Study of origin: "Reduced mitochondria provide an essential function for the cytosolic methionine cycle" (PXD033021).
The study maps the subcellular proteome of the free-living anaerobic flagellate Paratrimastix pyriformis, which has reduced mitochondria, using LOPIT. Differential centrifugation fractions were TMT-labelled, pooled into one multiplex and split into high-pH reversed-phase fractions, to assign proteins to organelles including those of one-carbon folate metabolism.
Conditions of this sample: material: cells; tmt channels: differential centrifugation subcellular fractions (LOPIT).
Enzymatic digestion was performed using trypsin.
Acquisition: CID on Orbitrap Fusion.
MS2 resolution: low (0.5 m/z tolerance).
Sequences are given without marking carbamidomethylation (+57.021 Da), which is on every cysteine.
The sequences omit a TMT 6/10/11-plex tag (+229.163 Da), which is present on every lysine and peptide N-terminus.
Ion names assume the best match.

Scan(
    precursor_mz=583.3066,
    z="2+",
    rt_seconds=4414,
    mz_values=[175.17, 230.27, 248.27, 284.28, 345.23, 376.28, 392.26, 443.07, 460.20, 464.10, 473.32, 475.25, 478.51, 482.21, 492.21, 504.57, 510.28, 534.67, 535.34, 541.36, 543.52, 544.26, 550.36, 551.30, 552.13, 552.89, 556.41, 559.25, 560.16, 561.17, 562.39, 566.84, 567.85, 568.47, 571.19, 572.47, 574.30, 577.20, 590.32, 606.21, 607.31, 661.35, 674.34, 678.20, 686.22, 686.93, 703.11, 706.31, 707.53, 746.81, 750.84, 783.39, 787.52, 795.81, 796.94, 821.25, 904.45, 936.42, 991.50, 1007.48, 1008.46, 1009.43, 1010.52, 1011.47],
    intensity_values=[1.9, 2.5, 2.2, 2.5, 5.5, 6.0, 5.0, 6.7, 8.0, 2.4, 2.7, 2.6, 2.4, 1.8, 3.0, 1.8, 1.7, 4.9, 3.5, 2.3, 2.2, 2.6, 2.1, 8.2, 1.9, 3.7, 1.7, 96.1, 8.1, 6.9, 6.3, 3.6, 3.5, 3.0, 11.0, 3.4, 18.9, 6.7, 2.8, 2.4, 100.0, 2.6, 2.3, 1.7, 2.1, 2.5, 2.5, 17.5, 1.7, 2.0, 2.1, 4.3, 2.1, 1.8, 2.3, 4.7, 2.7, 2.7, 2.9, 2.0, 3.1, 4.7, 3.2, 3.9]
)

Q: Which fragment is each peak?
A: {"607.31": "b(3)", "559.25": "y(5)", "574.30": "p-18^2", "706.31": "b(4)", "560.16": "y(5) M+1", "460.20": "y(4)", "492.21": "b(2)", "991.50": "b(7)", "904.45": "b(6)", "541.36": "y(5)-18", "674.34": "y(6)", "175.17": "y(1)"}

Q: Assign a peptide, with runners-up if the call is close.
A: DFDVPTSR (prob. 0.99)

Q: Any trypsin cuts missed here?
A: The peptide contains none.

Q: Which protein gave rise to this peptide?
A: Sir2 family protein (PAPYR_6268, A0ABQ8UJM5), residues 144 to 151.

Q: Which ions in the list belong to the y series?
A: y1, y4, y5 and y6.